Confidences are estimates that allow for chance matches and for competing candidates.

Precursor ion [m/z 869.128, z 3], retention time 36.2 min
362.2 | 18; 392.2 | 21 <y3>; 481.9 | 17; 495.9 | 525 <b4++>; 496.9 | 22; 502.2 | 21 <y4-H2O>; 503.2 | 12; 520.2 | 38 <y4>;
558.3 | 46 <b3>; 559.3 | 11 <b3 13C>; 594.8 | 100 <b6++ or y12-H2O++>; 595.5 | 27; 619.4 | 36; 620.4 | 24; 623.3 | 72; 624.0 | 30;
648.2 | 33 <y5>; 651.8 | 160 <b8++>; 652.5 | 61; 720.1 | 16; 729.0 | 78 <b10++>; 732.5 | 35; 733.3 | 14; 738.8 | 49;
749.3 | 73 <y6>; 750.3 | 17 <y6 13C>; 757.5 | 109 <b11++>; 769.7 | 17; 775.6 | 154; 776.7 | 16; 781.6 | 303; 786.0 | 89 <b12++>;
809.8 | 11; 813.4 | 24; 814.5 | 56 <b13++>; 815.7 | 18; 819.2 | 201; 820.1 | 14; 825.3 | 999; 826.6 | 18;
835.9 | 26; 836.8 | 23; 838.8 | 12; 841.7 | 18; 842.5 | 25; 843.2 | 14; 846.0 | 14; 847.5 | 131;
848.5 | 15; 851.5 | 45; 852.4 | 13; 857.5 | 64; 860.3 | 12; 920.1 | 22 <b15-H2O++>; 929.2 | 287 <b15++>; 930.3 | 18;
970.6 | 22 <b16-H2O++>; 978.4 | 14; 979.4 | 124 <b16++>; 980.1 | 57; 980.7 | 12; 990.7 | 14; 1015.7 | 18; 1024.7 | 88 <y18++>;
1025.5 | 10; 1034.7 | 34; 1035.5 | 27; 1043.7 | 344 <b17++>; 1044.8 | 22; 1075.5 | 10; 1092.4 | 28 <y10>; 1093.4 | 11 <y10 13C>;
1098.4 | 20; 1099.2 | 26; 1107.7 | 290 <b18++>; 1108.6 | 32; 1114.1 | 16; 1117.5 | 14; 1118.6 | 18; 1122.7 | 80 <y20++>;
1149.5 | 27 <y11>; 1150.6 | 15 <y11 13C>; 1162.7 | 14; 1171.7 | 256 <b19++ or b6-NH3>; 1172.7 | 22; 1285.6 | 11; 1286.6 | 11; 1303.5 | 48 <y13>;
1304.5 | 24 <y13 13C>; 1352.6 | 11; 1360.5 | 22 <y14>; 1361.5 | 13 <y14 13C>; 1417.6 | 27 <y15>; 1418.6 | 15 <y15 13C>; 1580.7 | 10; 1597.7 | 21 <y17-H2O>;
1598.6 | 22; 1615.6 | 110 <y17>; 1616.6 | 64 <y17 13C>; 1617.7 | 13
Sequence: [TMTpro]-GPVK[TMTpro]PTGGPGGGGTQTQQQMN
Assignment confidence: 0.99
PTMs: a TMTpro tag on the N-terminus and a TMTpro tag on K4 | Monoisotopic mass: 2604.3575 Da | Intensity explained: 52% | Backbone bonds with an ion: 14 of 20 | Taxon: Homo sapiens | Precursor neutral mass: 2604.362 Da | Cleavage: one end was not made by the enzyme | Order taken from the database: P2-V3, P5-T6, P9-G10, T14-Q15, Q19-N21

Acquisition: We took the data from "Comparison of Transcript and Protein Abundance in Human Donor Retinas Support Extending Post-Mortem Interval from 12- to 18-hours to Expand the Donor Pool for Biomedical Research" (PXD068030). Sample source (organism): Homo sapiens. Conditions of this sample: material: retina (macular punch inferior to fovea); mixed in multiplex: post-mortem interval 12 h and 18 h, 7 donors; fraction: high pH fraction 24% acetonitrile. The peptides result from digestion with trypsin. MS2 spectra: CID, acquired on Orbitrap Eclipse. Fragment tolerance: 0.5 m/z.